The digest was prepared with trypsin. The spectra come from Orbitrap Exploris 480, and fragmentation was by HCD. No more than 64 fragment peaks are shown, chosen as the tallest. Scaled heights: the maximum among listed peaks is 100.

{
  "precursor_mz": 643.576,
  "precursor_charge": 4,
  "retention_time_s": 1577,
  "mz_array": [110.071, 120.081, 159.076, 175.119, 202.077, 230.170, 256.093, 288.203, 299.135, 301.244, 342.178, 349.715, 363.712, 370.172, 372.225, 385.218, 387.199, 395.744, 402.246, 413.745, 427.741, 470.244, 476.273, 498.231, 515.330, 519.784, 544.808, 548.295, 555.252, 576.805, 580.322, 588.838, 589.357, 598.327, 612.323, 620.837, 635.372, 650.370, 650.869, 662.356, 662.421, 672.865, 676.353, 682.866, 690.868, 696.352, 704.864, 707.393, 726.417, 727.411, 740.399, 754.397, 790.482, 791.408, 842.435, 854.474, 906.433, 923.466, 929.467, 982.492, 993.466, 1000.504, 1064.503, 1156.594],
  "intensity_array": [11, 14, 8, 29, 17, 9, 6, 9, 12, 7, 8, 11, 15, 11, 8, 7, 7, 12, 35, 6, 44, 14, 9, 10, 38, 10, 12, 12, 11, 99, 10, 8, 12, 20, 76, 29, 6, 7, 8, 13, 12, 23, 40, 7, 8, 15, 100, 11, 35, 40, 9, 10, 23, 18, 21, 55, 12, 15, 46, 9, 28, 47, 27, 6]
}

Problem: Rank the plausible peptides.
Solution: [TMT6plex]-VM[Oxidation]IHQPSGGAQGVASDM[Oxidation]EINLR (firm)

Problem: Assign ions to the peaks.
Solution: 110.071 imm H | 159.076 int. AS | 175.119 y1 | 230.170 cleaved tag | 288.203 y2 | 299.135 int. PSGG | 301.244 a1 | 363.712 b4^2+ | 370.172 int. QPSG | 385.218 y3-NH3 | 387.199 y6-H2O^2+ | 402.246 y3 | 427.741 b5^2+ | 476.273 b2 | 498.231 int. PSGGAQ | 515.330 y4 | 519.784 b7^2+ | 548.295 b8^2+ | 576.805 b9^2+ | 589.357 b3 | 612.323 b10^2+ | 662.421 b4-CH4SO | 676.353 b11^2+ | 696.352 b12-NH3^2+ | 704.864 b12^2+ | 726.417 b4 | 727.411 y6-CH4SO | 754.397 b13^2+ | 790.482 b5-CH4SO | 791.408 y6 | 842.435 y7-CH4SO | 854.474 b5 | 906.433 y7 | 929.467 y8-CH4SO | 993.466 y8 | 1000.504 y9-CH4SO | 1064.503 y9 | 1156.594 y11-CH4SO

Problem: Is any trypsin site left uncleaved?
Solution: There are none.